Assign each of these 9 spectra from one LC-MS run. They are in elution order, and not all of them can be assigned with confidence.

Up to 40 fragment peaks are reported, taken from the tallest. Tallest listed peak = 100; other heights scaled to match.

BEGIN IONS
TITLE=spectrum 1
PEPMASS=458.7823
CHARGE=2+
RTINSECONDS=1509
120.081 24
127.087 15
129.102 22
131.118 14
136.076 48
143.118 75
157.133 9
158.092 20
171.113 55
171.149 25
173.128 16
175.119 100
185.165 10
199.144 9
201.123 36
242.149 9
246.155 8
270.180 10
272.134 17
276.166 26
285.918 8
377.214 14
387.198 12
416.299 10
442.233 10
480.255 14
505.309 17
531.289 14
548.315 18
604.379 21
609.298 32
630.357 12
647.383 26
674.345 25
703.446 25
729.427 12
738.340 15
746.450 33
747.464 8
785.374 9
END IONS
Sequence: AVVVK(carb)TTR [strong]
Explained intensity: 51% | Measured neutral mass: 915.550 Da
Fragment assignments: 143.118: a2, 158.092: y1-17, 171.113: b2, 171.149: internal VV-28, 175.119: y1, 199.144: internal VV, 270.180: b3, 276.166: y2, 377.214: y3, 531.289: y4-17, 548.315: y4, 630.357: y5-17, 647.383: y5, 729.427: y6-17, 746.450: y6

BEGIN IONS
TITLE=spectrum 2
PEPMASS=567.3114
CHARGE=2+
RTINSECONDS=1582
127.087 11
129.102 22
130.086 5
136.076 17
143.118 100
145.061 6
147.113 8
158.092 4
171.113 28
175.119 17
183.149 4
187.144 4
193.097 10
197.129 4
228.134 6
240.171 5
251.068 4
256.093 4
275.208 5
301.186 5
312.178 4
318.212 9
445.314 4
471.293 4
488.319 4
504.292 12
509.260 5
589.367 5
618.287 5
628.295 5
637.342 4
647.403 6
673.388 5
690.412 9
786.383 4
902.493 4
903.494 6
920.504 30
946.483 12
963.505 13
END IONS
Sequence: AVGSETTGLK(carb)K [strong]
Explained intensity: 59% | Measured neutral mass: 1132.608 Da
Fragment assignments: 129.102: y1-18, 130.086: y1-17, 143.118: a2, 145.061: internal GS, 147.113: y1, 171.113: b2, 228.134: b3, 301.186: y2-17, 318.212: y2, 471.293: y4-17, 488.319: y4, 589.367: y5, 628.295: b7-18, 673.388: y6-17, 690.412: y6, 946.483: y9-17, 963.505: y9

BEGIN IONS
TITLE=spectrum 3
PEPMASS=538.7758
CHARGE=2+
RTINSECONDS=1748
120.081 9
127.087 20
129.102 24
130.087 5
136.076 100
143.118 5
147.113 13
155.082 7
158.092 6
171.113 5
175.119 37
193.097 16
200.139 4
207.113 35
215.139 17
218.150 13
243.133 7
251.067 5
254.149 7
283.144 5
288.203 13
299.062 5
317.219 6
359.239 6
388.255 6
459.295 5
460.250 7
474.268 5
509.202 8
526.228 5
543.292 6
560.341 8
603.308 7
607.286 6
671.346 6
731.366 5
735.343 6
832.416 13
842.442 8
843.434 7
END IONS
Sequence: LETQEDAIR selected as M+2 [very strong]
Explained intensity: 24% | Measured neutral mass: 1075.537 Da (M+2 peak)
Fragment assignments: 158.092: y1-17, 175.119: y1, 215.139: a2, 243.133: b2, 288.203: y2, 359.239: y3, 474.268: y4, 603.308: y5, 731.366: y6, 832.416: y7

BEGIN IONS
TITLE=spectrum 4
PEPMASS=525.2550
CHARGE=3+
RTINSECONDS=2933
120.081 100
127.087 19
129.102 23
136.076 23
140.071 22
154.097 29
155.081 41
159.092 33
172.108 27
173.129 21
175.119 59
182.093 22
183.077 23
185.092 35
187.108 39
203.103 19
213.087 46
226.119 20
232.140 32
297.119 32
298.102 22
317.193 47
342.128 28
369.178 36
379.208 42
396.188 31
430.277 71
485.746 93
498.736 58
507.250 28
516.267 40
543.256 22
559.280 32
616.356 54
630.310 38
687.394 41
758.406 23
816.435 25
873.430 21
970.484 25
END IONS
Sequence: no peptide assigned
Measured neutral mass: 1572.743 Da

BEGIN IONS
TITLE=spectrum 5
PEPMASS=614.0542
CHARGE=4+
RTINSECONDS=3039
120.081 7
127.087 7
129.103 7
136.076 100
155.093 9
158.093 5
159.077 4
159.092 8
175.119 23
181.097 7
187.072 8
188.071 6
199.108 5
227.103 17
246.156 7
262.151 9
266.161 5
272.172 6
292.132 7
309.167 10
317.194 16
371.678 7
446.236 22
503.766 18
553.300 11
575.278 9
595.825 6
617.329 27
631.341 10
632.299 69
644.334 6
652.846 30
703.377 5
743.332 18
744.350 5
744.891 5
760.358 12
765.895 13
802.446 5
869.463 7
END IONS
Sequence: HK(carb)INSVFHVQAPEYQGEEAAR [moderate]; or (carb)-HKINSVFHVQAPEYQGEEAAR [very weak]
Too few site-determining ions to place the modification firmly.
Measured neutral mass: 2452.188 Da
Fragment assignments for the first candidate: 120.081: imm. F, 136.076: imm. Y, 158.093: y1-17, 159.077: internal GE-28, 175.119: y1, 187.072: internal GE, 199.108: internal PE-28, 227.103: internal PE, 246.156: y2, 309.167: b2, 317.194: y3, 371.678: y7-18^2, 446.236: y4, 503.766: b8^2, 553.300: b9^2, 575.278: y5, 617.329: b10^2, 632.299: y6, 644.334: b11-17^2, 652.846: b11^2, 743.332: y7-17, 760.358: y7, 765.895: b13^2, 869.463: b7

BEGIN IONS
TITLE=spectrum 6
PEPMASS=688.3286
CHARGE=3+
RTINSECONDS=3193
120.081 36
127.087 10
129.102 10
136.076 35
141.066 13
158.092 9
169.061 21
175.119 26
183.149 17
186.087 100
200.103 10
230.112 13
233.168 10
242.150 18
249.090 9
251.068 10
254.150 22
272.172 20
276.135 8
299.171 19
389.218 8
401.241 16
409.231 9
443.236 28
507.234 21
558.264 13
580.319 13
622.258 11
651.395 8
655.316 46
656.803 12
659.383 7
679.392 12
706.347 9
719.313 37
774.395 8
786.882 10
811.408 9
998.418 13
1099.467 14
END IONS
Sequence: ANIQFITQYQHPN(deam)GQM(ox)R [strong]
Explained intensity: 62% | Measured neutral mass: 2061.964 Da
Fragment assignments: 120.081: imm. F, 136.076: imm. Y, 158.092: a2, 169.061: b2-17, 175.119: y1, 186.087: b2, 230.112: internal TQ, 242.150: internal IQ, 276.135: internal QF, 299.171: b3, 389.218: internal IQF, 443.236: y4-64, 507.234: y4, 558.264: y5-64, 622.258: y5, 655.316: y6-64, 719.313: y6

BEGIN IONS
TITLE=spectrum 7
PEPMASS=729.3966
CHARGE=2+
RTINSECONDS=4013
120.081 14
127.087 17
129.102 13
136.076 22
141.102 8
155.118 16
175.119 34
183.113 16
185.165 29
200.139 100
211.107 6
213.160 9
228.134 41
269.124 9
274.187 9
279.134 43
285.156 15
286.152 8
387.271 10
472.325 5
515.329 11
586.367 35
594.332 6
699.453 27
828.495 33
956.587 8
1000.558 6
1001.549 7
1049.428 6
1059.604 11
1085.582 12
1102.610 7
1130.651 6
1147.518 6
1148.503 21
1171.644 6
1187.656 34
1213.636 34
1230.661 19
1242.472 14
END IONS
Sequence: NIGACK[+43.0058]EIAQIVR [very weak]
Measured neutral mass: 1456.779 Da
Fragment assignments: 175.119: y1, 185.165: internal IV-28, 200.139: a2, 211.107: b2-17, 213.160: internal IV, 228.134: b2, 274.187: y2, 285.156: b3, 387.271: y3, 515.329: y4, 586.367: y5, 699.453: y6, 828.495: y7, 1085.582: y9-17, 1102.610: y9, 1213.636: y11-17, 1230.661: y11

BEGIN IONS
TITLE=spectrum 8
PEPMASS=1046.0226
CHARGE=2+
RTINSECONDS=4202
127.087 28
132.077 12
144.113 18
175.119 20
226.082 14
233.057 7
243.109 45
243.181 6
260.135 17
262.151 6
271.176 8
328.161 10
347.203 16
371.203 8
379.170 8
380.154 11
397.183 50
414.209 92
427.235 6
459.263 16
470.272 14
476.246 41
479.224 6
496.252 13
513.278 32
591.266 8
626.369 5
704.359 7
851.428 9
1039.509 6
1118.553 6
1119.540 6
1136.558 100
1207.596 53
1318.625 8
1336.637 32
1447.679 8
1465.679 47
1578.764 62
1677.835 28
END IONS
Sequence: NQK(carb)VIEEAPSTFLDEATR [strong]
Explained intensity: 80% | Measured neutral mass: 2090.031 Da
Fragment assignments: 175.119: y1, 226.082: b2-17, 243.109: b2, 243.181: internal K(carb)V-28, 271.176: internal K(carb)V, 347.203: y3, 397.183: b3-17, 414.209: b3, 476.246: y4, 496.252: b4-17, 513.278: b4, 626.369: b5, 704.359: y6, 851.428: y7, 1039.509: y9, 1118.553: y10-18, 1119.540: y10-17, 1136.558: y10, 1207.596: y11, 1318.625: y12-18, 1336.637: y12, 1447.679: y13-18, 1465.679: y13, 1578.764: y14, 1677.835: y15

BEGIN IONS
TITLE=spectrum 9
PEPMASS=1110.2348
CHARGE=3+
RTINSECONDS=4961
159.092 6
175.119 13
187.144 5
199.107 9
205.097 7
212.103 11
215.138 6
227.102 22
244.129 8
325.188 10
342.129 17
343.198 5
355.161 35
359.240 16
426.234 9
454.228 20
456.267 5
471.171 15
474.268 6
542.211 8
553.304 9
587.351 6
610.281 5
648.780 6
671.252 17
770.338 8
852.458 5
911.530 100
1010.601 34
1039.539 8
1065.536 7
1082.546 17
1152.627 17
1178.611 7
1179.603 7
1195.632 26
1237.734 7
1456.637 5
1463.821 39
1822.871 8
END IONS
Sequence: STLLK(carb)HETEIPEDEAEPEQVVPNLLDLAR [very weak]
Measured neutral mass: 3327.683 Da
Fragment assignments: 175.119: y1, 187.144: internal TL-28, 199.107: internal PE-28, 212.103: internal PN, 215.138: internal TL, 227.102: internal PE, 325.188: internal PNL, 342.129: internal PED, 355.161: internal PEQ, 359.240: y3, 454.228: internal PEQV, 456.267: y8^2, 471.171: internal PEDE, 474.268: y4, 542.211: internal PEDEA, 587.351: y5, 671.252: internal PEDEAE, 852.458: b7, 911.530: y8, 1010.601: y9, 1082.546: b9, 1178.611: b10-17, 1179.603: y21-18^2, 1195.632: b10, 1237.734: y11, 1463.821: y13

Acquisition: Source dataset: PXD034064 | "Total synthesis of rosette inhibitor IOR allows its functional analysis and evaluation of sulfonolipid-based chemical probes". Peptides were produced with trypsin as the protease.